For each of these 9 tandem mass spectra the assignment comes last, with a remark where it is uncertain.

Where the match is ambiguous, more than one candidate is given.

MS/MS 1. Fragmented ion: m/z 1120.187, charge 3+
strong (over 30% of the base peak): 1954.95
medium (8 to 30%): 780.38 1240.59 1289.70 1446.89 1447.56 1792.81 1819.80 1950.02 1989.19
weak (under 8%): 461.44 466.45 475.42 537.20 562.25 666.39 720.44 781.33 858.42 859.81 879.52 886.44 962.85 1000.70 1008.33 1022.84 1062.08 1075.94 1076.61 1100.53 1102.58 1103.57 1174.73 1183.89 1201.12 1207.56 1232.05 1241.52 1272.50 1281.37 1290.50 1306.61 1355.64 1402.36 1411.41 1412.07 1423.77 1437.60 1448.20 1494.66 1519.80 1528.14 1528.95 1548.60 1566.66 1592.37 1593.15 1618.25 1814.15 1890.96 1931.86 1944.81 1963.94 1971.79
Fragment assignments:
537.20 → y4
780.38 → y6
879.52 → y7
1207.56 → y10
1306.61 → y11
1792.81 → y15
1423.77 → b13
1494.66 → b14
1411.41 → b26++
1446.89 → b27++
1528.14 → b28++
1592.37 → b29++
1102.58 → y9-H2O
1548.60 → b15-NH3
1437.60 → b27-H2O++
1289.70 → b24++ or y11-NH3
781.33 → y6 iso1
Assignment: DIASDRDFSDETAAAIDEEVSQLVDQAYQR selected as M+1
Reliability: 0.90
Not ruled out: n/a
Source protein: ATP-dependent zinc metalloprotease FtsH 3 (ftsH3, P72991) | Residues the ladder does not order: D1-A13, I16-E19, S21-L23, D25-Q26

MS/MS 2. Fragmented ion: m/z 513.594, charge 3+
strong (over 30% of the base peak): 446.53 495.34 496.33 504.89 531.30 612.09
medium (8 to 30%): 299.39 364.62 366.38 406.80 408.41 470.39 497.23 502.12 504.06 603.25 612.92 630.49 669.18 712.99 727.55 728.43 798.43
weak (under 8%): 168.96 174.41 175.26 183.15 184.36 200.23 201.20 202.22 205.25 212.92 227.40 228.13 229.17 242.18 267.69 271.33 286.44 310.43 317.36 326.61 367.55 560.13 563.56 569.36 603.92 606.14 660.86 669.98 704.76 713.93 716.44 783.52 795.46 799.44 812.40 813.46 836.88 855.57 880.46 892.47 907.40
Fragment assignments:
531.30 → y4
630.49 → y5
727.55 → y6
364.62 → y6++
855.57 → y7
563.56 → y9++
612.09 → y10++
408.41 → y10+++
712.99 → y12++
317.36 → b3
812.40 → b7
406.80 → b7++
504.89 → b9++
569.36 → b10++
271.33 → y2-H2O
795.46 → b7-NH3
446.53 → b8-H2O++ or y11+++
813.46 → b7 iso1
Assignment: NSN[Deamidated]PNRQPVELNR
Reliability: 0.85
Not ruled out: NSNPN[Deamidated]RQPVELNR, 0.10
The peaks do not settle the modification site.
Source protein: Photosystem II reaction center protein L (psbL, Q55354) | Residues the ladder does not order: S2-N3, N5-R6, L11-R13

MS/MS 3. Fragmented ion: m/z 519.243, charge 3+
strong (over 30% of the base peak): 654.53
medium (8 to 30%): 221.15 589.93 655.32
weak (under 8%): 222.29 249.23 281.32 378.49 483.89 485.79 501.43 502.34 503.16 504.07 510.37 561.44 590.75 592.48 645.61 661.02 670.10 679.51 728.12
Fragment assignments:
561.44 → y10++
589.93 → y11++
654.53 → y12++
728.12 → y13++
485.79 → y13+++
249.23 → b2
378.49 → b3
645.61 → y12-H2O++
221.15 → a2
Assignment: TFEGGFRGNDQEAK
Reliability: 0.90
Not ruled out: n/a
Source protein: NAD(P)H-quinone oxidoreductase chain 5 (ndhF, Q55429) | Residues the ladder does not order: G5-K14

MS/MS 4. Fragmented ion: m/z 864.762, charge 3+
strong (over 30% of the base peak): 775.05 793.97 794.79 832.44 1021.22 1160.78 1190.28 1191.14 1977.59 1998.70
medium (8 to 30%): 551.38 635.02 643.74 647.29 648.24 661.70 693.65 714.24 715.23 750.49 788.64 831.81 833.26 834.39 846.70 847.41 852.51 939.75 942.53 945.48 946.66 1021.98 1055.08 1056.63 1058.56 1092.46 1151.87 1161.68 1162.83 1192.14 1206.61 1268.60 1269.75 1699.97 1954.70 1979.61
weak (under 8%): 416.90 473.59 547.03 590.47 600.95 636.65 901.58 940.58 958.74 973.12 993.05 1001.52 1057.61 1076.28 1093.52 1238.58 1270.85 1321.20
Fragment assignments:
590.47 → y5
647.29 → y6
832.44 → y8
416.90 → y8++
945.48 → y9
473.59 → y9++
1092.46 → y10
547.03 → y10++
1206.61 → y11
661.70 → y12++
939.75 → y17++
1021.22 → y18++
1056.63 → y19++
775.05 → y21+++
1190.28 → y22++
793.97 → y22+++
831.81 → y23+++
551.38 → b6
693.65 → b13++
750.49 → b14++
973.12 → b18++
1001.52 → b19++
1160.78 → b22++
833.26 → y8 iso1
946.66 → y9 iso1
1093.52 → y10 iso1
Assignment: VLGPLAYDKGQQN[Deamidated]NFLGQGM[Oxidation]GNPR selected as M+1
Reliability: 0.55
Not ruled out: VLGPLAYDKGQQNN[Deamidated]FLGQGM[Oxidation]GNPR selected as M+1, 0.10; VLGPLAYDKGQ[Deamidated]QNNFLGQGM[Oxidation]GNPR selected as M+1, 0.10; VLGPLAYDKGQQ[Deamidated]NNFLGQGM[Oxidation]GNPR selected as M+1, 0.10
Source protein: ATP-dependent zinc metalloprotease FtsH 4 (ftsH4, P73437)

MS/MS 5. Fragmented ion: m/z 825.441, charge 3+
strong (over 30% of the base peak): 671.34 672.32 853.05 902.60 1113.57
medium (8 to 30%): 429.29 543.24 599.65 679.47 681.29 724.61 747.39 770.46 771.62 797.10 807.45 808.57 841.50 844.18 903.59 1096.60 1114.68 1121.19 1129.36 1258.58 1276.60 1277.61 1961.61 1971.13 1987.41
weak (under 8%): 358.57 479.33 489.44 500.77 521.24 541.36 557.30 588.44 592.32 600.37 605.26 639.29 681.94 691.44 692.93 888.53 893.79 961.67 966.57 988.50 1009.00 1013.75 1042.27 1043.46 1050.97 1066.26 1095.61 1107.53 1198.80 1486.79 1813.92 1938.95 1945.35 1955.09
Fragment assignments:
671.34 → y7
770.46 → y8
841.50 → y9
988.50 → y10
1198.80 → y12
599.65 → y12++
681.29 → y13++
1009.00 → y19++
500.77 → b9++
1113.57 → b10
1276.60 → b11
639.29 → b11++
1486.79 → b13
853.05 → b15++
902.60 → b16++
1129.36 → b21++
541.36 → b5-H2O
1095.61 → b10-H2O
1096.60 → b10-NH3
1258.58 → b11-H2O
808.57 → b14-H2O++
844.18 → b15-H2O++
672.32 → y7 iso1
1114.68 → b10 iso1
1277.61 → b11 iso1
Assignment: ENTLTVNDLIYPLFAVPGN[Deamidated]AIAK
Reliability: 0.85
Not ruled out: n/a
Source protein: Delta-aminolevulinic acid dehydratase (hemB, P77969) | Residues the ladder does not order: E1-L4, T5-L9, P12-L13, P17-I21, A22-K23

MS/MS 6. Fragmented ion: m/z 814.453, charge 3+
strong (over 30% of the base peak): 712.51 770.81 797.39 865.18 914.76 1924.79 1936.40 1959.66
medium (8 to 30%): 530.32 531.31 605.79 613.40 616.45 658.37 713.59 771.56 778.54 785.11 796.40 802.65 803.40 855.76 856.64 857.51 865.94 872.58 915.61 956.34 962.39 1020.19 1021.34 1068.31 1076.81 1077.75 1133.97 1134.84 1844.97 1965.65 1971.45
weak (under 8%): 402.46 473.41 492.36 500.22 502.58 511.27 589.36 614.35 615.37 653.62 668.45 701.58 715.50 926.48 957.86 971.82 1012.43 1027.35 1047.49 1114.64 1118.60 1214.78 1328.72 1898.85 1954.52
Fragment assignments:
402.46 → y3
530.32 → y4
658.37 → y5
771.56 → y6
872.58 → y7
1114.64 → y9
865.18 → y14++
914.76 → y15++
500.22 → b5
613.40 → b6
712.51 → b7
785.11 → b14++
956.34 → b17++
1020.19 → b18++
1076.81 → b19++
1133.97 → b20++
531.31 → y4 iso1
713.59 → b7 iso1
Assignment: SNKAVIVPFEQLNQTLQQINR selected as M+1
Reliability: 0.90
Not ruled out: SNKAVIVPFEQ[Deamidated]LNQTLQQINR, 0.05
The extra dalton could be deamidation or an isotope peak.
Source protein: Phycobilisome 32.1 kDa linker polypeptide, phycocyanin-associated, rod 1 (cpcC1, P73203) | Residues the ladder does not order: S1-V5, P8-L12, N13-Q14

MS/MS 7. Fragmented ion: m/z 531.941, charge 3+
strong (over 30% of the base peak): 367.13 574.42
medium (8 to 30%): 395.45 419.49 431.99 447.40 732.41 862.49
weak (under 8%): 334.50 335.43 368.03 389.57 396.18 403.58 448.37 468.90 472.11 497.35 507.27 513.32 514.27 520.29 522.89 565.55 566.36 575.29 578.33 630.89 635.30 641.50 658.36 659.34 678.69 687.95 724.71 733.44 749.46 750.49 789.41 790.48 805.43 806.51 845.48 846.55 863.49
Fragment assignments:
578.33 → y5
635.30 → y6
732.41 → y7
367.13 → y7++
789.41 → y8
395.45 → y8++
468.90 → y9++
574.42 → y11++
630.89 → y12++
447.40 → b4
658.36 → b6
805.43 → b7
862.49 → b8
431.99 → b8++
845.48 → b8-NH3
448.37 → b4 iso1
659.34 → b6 iso1
733.44 → y7 iso1
790.48 → y8 iso1
806.51 → b7 iso1
846.55 → b8-NH3 iso1
863.49 → b8 iso1
Assignment: YGLLPNFGPGAM[Oxidation]NVK
Reliability: 0.99
Not ruled out: n/a
Source protein: NAD(P)H-quinone oxidoreductase chain 5 (ndhF, Q55429) | Residues the ladder does not order: Y1-L3, P5-N6, A11-K15

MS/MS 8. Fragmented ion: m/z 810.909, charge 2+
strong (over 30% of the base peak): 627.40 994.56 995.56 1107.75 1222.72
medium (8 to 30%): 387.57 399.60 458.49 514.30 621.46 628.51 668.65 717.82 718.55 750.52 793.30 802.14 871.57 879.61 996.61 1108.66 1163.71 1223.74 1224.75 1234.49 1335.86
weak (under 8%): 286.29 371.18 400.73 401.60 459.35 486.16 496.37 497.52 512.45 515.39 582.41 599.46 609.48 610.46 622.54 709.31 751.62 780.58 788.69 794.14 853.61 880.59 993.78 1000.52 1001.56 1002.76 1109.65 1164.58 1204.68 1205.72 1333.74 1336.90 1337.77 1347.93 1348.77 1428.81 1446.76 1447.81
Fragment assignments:
387.57 → y3
458.49 → y4
621.46 → y5
750.52 → y6
879.61 → y7
994.56 → y8
1107.75 → y9
1222.72 → y10
1335.86 → y11
668.65 → y11++
717.82 → y12++
286.29 → b3
399.60 → b4
514.30 → b5
627.40 → b6
871.57 → b8
1000.52 → b9
1163.71 → b10
1234.49 → b11
1347.93 → b12
1446.76 → b13
1204.68 → y10-H2O
496.37 → b5-H2O
609.48 → b6-H2O
853.61 → b8-H2O
1428.81 → b13-H2O
599.46 → a6
802.14 → prec-H2O++
400.73 → b4 iso1
459.35 → y4 iso1
515.39 → b5 iso1
622.54 → y5 iso1
628.51 → b6 iso1
751.62 → y6 iso1
880.59 → y7 iso1
995.56 → y8 iso1
1001.56 → b9 iso1
1108.66 → y9 iso1
1164.58 → b10 iso1
1223.74 → y10 iso1
1336.90 → y11 iso1
1447.81 → b13 iso1
Assignment: GEVLDLN[Deamidated]EEYALVR
Reliability: 0.98
Not ruled out: n/a
Source protein: NAD(P)H-quinone oxidoreductase subunit O (ndhO, P74771) | Residues the ladder does not order: G1-E2

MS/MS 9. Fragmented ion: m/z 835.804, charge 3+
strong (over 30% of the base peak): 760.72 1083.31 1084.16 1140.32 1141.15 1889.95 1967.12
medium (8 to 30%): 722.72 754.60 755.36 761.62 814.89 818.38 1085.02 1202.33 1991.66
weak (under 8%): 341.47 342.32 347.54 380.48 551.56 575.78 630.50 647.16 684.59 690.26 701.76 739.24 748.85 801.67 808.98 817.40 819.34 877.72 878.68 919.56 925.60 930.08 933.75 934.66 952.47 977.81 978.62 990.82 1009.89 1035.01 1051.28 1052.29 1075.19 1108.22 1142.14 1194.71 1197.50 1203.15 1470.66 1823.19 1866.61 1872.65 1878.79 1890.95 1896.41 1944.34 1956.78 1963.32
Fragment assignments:
877.72 → y16++
1035.01 → y19++
722.72 → y20+++
1140.32 → y21++
760.72 → y21+++
1083.31 → y20++ or b20++
Assignment: LINPNSIETM[Oxidation]LLAEGTLKPIPPK
Reliability: 0.80
Not ruled out: n/a

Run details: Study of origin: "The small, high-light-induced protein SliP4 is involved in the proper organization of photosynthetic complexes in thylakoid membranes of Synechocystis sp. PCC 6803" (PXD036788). Species sampled: Synechocystis sp. PCC 6803. Proteolysis was carried out with trypsin. These spectra were measured on LTQ Orbitrap Velos. Fragment m/z values are accurate only to about 0.5.